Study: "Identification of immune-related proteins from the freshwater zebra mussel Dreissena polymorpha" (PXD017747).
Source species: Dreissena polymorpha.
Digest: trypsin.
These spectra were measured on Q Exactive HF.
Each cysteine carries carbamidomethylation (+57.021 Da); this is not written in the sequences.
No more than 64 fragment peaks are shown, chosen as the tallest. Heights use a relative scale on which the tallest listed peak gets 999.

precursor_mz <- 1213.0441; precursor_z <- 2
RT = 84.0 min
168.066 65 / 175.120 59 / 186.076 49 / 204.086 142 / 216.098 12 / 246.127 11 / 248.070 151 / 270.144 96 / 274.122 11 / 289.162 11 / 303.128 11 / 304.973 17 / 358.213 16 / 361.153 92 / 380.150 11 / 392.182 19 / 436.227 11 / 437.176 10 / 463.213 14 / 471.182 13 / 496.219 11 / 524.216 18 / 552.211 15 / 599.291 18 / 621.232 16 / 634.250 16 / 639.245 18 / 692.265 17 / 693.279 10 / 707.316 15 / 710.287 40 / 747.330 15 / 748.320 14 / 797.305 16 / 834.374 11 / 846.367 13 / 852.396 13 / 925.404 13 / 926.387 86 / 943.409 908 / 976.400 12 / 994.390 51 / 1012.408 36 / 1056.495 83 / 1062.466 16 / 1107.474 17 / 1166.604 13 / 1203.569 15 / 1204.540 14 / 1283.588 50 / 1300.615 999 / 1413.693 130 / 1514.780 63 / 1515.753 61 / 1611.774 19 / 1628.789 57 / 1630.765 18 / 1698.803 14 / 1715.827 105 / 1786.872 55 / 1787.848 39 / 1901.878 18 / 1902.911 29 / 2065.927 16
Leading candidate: SCIYDASNTLPFIPSCYFNR (0.90)
Elemental formula: C108H157N27O33S2 | Calculated monoisotopic mass: 2424.0879 Da | Precursor error: -5.9 ppm | Cleavages seen: 16 of 19 | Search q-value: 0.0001 | Protein: Maltase (DPMN_083432, A0A9D3Y8W0) | Residues: 1957-1976 | Organism: Dreissena polymorpha | Precursor neutral mass: 2424.074 Da | Order taken from the database: S1-C2, N8-T9, S15-C16
Peak labels:
168.066 65 none / 175.120 59 y1 / 186.076 49 none / 204.086 142 none / 216.098 12 NT internal / 246.127 11 CI-CO internal / 248.070 151 b2 / 270.144 96 none / 274.122 11 CI internal / 289.162 11 y2 / 303.128 11 SNT internal / 304.973 17 none / 358.213 16 LPF internal / 361.153 92 b3 / 380.150 11 none / 392.182 19 IYD internal / 436.227 11 y3 / 437.176 10 none / 463.213 14 none / 471.182 13 none / 496.219 11 a4 / 524.216 18 b4 / 552.211 15 CIYD internal / 599.291 18 y4 / 621.232 16 b5-H2O / 634.250 16 none / 639.245 18 b5 / 692.265 17 b6-H2O / 693.279 10 none / 707.316 15 none / 710.287 40 b6 / 747.330 15 none / 748.320 14 none / 797.305 16 b7 / 834.374 11 none / 846.367 13 y6 / 852.396 13 none / 925.404 13 y7-H2O / 926.387 86 y7-NH3 / 943.409 908 y7 / 976.400 12 none / 994.390 51 b9-H2O / 1012.408 36 b9 / 1056.495 83 y8 / 1062.466 16 none / 1107.474 17 b10-H2O / 1166.604 13 none / 1203.569 15 y9 / 1204.540 14 prec-NH3²⁺ / 1283.588 50 y10-NH3 / 1300.615 999 y10 / 1413.693 130 y11 / 1514.780 63 none / 1515.753 61 none / 1611.774 19 y13-NH3 / 1628.789 57 y13 / 1630.765 18 none / 1698.803 14 y14-NH3 / 1715.827 105 y14 / 1786.872 55 y15 / 1787.848 39 none / 1901.878 18 y16 / 1902.911 29 none / 2065.927 16 none